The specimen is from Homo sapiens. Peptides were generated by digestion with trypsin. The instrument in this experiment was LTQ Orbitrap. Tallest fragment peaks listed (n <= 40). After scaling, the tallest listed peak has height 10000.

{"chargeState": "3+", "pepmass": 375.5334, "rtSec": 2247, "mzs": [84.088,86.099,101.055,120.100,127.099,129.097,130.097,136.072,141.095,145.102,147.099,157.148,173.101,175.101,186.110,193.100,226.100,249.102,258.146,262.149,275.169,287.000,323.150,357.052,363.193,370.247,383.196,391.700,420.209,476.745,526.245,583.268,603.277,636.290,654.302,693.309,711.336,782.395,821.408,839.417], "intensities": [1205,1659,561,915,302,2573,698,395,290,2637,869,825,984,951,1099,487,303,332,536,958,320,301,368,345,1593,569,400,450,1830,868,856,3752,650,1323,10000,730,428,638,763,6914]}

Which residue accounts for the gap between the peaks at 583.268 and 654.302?
Difference 71.034, in line with alanine (A) (residue mass 71.037).

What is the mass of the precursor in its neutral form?
Applying (m/z − 1.00728) × 3 yields 1123.578 Da.

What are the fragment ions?
Y immonium 136.072 | y(7)^2 391.700 | y(8)^2 420.209 | y(4) 526.245 | y(5) 583.268 | y(6)-H2O 636.290 | y(6) 654.302 | y(7) 782.395 | y(8)-H2O 821.408 | y(8) 839.417

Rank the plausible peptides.
1. TAIGKAGYTDK (0.99)